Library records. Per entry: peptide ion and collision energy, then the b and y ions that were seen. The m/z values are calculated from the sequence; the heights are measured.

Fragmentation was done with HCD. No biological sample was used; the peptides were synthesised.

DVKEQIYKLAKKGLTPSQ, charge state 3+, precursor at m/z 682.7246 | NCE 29
<pre>
{147.076, 73%} y1
{215.103, 12%} b2
{234.108, 25%} y2
{331.161, 100%} y3
{343.198, 5%} b3
{432.209, 17%} y4
{465.274, 2%} y9++
{472.240, 13%} b4
{521.816, 9%} y10++
{559.316, 7%} b9++
{585.864, 5%} y11++
{594.835, 5%} b10++
{600.299, 9%} b5
{602.314, 2%} y6
{658.882, 7%} b11++
{667.396, 10%} y12++
{713.383, 13%} b6
{722.930, 6%} b12++
{723.938, 6%} y13++
{730.409, 10%} y7
{787.967, 14%} y14++
{807.983, 13%} b14++
{852.488, 45%} y15++
{858.504, 78%} y8
{876.446, 8%} b7
{907.033, 3%} b16++
{916.536, 40%} y16++
{929.541, 15%} y9
{950.549, 30%} b17++
{1004.541, 5%} b8
{1042.625, 9%} y10
{1117.625, 3%} b9
{1170.720, 4%} y11
{1188.662, 4%} b10
{1333.784, 2%} y12
{1501.874, 2%} b13
</pre>

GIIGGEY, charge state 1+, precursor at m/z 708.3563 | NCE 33
<pre>
{171.113, 100%} b2
{182.081, 86%} y1
{284.197, 45%} b3
{311.124, 29%} y2
{341.218, 32%} b4
{368.145, 22%} y3
{398.240, 13%} b5
{425.167, 53%} y4
{527.282, 18%} b6
{538.251, 71%} y5
</pre>

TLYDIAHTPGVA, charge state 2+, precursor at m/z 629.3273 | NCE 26
<pre>
{189.123, 6%} y2
{215.139, 79%} b2
{343.198, 17%} y4
{378.202, 8%} b3
{444.245, 8%} y5
{458.232, 1%} b8++
{493.229, 13%} b4
{522.261, 9%} y10++
{535.269, 10%} b10++
{578.803, 1%} y11++
{581.304, 9%} y6
{606.313, 3%} b5
{652.341, 23%} y7
{677.350, 2%} b6
{765.425, 20%} y8
{814.409, 5%} b7
{880.452, 36%} y9
{915.457, 16%} b8
{1043.516, 100%} y10
{1069.531, 45%} b10
{1168.600, 4%} b11
</pre>

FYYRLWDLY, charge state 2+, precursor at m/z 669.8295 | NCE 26
<pre>
{182.081, 53%} y1
{295.165, 22%} y2
{311.139, 15%} b2
{410.192, 4%} y3
{465.237, 2%} b6++
{522.751, 31%} b7++
{579.293, 14%} b8++
{596.271, 3%} y4
{630.303, 9%} b4
{709.356, 1%} y5
{743.388, 13%} b5
{865.457, 7%} y6
{929.467, 28%} b6
{1028.520, 49%} y7
{1044.494, 100%} b7
{1157.578, 58%} b8
{1191.583, 8%} y8
</pre>